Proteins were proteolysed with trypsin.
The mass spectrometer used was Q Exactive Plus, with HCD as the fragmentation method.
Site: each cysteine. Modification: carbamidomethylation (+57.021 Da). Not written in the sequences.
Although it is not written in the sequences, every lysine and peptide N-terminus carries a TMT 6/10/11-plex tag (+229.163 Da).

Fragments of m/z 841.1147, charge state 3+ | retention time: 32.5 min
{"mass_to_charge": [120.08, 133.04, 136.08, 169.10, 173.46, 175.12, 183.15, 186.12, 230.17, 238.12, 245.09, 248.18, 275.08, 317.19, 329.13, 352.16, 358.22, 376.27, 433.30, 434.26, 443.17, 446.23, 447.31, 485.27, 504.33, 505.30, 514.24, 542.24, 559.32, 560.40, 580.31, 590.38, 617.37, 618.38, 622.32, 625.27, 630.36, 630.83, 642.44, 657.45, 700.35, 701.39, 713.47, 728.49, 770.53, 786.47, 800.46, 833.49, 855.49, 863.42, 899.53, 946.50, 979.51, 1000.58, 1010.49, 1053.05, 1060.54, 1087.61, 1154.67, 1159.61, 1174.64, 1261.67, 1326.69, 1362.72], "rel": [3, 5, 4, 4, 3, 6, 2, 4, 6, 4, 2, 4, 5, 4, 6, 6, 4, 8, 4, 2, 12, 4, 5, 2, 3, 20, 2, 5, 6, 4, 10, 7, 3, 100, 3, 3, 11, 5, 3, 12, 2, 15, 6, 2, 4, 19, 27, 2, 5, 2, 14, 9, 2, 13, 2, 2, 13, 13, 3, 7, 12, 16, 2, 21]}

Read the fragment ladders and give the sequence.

Precursor record: m/z 841.1147 | charge 3+ | neutral mass 2520.322 Da.

y series read C-terminus first; origin at water plus a proton (19.018):
y1 175.12: +156.10 = R
y3 317.19: +142.07 = perhaps A + A
y4 446.23: +129.04 = E
y5 559.32: +113.09 = L/I
y6 630.36: +71.04 = A
y7 701.39: +71.03 = A
y8 800.46: +99.07 = V
y9 899.53: +99.07 = V
y10 1000.58: +101.05 = T
y11 1087.61: +87.03 = S
y12 1174.64: +87.03 = S
y13 1261.67: +87.03 = S
y14 1362.72: +101.05 = T
MH+ exceeds the last y ion by 1158.61, corresponding to a stretch that the mass alone does not identify

The b ions, taken from the N-terminus, build up from a proton (1.007):
b2 434.26: +433.25 = a gap (could be F + G, after taking off the terminal +229.16, in either order)
b3 505.30: +71.04 = A
b4 618.38: +113.08 = L/I
b6 786.47: +168.09 = a gap (could be A + P, in either order)
b7 946.50: +160.03 = C(+57.02)
b8 1060.54: +114.04 = N
b9 1159.61: +99.07 = V

So far the sequence reads [433.25]AL[168.09]CNVTSSSTVVAALE[142.07]R, with masses in place of the unread parts. Leu and Ile weigh the same, so both are written L.

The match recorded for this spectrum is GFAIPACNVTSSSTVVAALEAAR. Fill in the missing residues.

(+229.16)-GF accounts for the 433.25 gap (calc. 433.253).
PA accounts for the 168.09 gap (calc. 168.090).
AA accounts for the 142.07 gap (calc. 142.074).
The whole peptide comes to 2520.321 Da, against 2520.322 measured.

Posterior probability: 99%
Fragment assignments:
120.08 → F immonium
133.04 → C(cam) immonium
169.10 → int. PA
175.12 → y1
230.17 → tag ion
275.08 → int. CN
317.19 → y3
329.13 → int. PAC
434.26 → b2
443.17 → int. PACN
446.23 → y4
505.30 → b3
542.24 → int. PACNV
559.32 → y5
590.38 → a4
618.38 → b4
630.36 → y6
701.39 → y7
786.47 → b6
800.46 → y8
899.53 → y9
946.50 → b7
1000.58 → y10
1060.54 → b8
1087.61 → y11
1159.61 → b9
1174.64 → y12
1261.67 → y13
1362.72 → y14